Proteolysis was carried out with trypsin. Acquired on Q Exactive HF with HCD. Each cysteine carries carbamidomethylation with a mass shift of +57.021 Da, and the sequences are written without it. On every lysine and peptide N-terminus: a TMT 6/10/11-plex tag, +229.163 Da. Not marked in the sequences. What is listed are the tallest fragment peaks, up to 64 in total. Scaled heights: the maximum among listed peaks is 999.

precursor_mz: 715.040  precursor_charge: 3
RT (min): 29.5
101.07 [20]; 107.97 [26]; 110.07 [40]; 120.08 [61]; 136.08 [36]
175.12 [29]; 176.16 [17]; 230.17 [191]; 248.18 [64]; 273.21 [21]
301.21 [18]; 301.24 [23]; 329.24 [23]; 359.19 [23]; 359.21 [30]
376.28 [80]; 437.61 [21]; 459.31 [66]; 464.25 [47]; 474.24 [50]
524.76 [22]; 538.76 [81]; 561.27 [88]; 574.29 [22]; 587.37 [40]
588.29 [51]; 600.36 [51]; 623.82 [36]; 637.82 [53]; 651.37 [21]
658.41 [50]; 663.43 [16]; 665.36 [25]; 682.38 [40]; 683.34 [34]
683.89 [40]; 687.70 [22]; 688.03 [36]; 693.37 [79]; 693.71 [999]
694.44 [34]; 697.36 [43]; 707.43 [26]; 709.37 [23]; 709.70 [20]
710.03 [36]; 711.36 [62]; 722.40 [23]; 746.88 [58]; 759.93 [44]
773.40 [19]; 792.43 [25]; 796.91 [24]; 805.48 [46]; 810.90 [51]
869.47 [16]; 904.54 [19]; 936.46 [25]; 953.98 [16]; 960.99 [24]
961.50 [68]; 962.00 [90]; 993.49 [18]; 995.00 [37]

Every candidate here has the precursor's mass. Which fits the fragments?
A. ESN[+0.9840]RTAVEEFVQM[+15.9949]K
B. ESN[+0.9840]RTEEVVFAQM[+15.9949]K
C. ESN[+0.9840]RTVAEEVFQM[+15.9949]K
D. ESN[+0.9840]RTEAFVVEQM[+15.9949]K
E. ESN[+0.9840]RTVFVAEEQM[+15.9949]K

Best fit: B

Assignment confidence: 98%
Fragment matches: 376.28 y1, 651.37 y3, 722.40 y4, 869.47 y5, 359.21 b1, 561.27 b3, 359.19 b4++, 474.24 b6++, 538.76 b7++, 588.29 b8++, 637.82 b9++, 711.36 b10++, 746.88 b11++, 810.90 b12++, 459.31 y2-CH4SO, 587.37 y3-CH4SO, 658.41 y4-CH4SO, 805.48 y5-CH4SO, 904.54 y6-CH4SO, 693.71 precursor-CH4SO+++, 101.07 Imm-Q, 120.08 Imm-F, 230.17 tag ion